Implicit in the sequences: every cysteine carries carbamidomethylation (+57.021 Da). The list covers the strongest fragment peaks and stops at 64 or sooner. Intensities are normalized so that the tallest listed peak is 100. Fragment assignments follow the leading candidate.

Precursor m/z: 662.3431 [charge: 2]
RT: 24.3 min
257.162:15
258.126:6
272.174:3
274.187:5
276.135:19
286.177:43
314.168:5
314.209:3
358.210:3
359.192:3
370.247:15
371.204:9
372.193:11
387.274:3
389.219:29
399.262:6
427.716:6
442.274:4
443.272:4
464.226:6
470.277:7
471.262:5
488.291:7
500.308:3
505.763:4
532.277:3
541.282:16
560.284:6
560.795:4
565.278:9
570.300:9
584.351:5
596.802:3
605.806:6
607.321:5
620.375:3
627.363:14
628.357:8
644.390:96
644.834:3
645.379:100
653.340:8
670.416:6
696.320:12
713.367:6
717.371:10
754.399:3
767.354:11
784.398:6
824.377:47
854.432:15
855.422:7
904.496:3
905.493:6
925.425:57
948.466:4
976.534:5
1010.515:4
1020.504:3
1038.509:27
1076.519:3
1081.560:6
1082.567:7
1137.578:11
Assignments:
464.226 → y4
565.278 → y5 +T
696.320 → y6 +M
767.354 → y7 +A
824.377 → y8 +G
925.425 → y9 +T
1038.509 → y10 +L
1137.578 → y11 +V
286.177 → b3 +SVV
399.262 → b4 +L
500.308 → b5 +T
1020.504 → y10-H2O
560.284 → y11-H2O(2+)
653.340 → precursor-H2O(2+)
314.209 → internal VLT
Matches:
1. SVVLTGAMTGMTR, probability 99%
PTMs: none
Formula: C54H98N16O18S2
Mass error: +2.3 ppm
Backbone bonds with an ion: 8 of 12
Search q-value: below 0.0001
Source protein: DNA ligase (ligA, Q1D0P7)
Residues: 601-613
Organism: Myxococcus xanthus
Measured neutral mass: 1322.672 Da
Order not fixed by the main ion series: S1-V2, G10-R13

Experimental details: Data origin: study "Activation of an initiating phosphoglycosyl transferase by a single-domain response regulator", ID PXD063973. The sample was prepared from Myxococcus xanthus DK 1622. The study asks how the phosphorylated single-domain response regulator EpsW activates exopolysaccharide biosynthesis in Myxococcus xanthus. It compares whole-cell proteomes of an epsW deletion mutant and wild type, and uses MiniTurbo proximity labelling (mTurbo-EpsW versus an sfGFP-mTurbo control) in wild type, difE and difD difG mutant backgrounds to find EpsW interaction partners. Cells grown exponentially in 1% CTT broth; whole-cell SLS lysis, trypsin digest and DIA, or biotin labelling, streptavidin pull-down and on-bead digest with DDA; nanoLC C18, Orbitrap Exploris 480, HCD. Sample details: strain: DK1622 background; material: cells. Cleavage enzyme: trypsin. Setup: Orbitrap Exploris 480, HCD.